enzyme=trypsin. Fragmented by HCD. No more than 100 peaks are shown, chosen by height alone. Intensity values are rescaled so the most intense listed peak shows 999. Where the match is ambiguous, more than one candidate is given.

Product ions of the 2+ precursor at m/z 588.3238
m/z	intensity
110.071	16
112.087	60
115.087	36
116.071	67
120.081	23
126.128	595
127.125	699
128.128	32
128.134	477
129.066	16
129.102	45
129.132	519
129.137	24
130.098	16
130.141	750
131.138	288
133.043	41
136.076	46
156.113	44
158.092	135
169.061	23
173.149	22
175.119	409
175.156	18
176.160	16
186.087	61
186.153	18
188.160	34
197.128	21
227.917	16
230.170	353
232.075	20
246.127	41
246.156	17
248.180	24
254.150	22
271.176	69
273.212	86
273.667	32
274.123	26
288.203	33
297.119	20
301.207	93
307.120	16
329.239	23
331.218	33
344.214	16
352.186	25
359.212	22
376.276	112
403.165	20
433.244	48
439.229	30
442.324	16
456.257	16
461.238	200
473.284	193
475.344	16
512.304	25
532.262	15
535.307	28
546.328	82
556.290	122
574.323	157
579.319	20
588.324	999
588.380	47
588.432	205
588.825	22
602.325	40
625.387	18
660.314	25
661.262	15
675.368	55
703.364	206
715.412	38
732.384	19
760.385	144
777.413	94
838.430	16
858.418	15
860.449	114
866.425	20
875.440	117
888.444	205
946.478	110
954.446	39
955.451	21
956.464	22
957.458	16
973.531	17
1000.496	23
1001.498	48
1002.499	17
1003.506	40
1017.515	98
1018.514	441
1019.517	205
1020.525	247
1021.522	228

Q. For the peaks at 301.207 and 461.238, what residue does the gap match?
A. Measured gap 160.031 versus residue mass 160.031: a match to cysteine (C) with carbamidomethylation.

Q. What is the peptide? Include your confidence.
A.
- [TMT6plex]-AC[Carbamidomethyl]IEGQLR (prob. 99%)

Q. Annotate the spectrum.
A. y1 (175.12); y2 (288.20); y4 (473.28); y5 (602.33); y6 (715.41); y7 (875.44); b1 (301.21); b2 (461.24); b3 (574.32); b4 (703.36); b5 (760.39); b6 (888.44); y1-NH3 (158.09); y2-NH3 (271.18); y4-NH3 (456.26); y7-NH3 (858.42); a1 (273.21); a2 (433.24); a3 (546.33); a4 (675.37); a6 (860.45); precursor-H2O++ (579.32); precursor++ (588.32); GQ internal (186.09); C[Carbamidomethyl]I-CO internal (246.13); C[Carbamidomethyl]I internal (274.12); C[Carbamidomethyl]IE internal (403.17); imm(R-NH3) (112.09); imm(C(cam)) (133.04); cleaved tag (230.17); reporter (126.13); reporter (127.13); reporter (128.13); reporter (128.13); reporter (129.13); reporter (129.14); reporter (130.14); reporter (131.14); precursor++ isotope (588.83)

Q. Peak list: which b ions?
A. b1, b2, b3, b4, b5 and b6.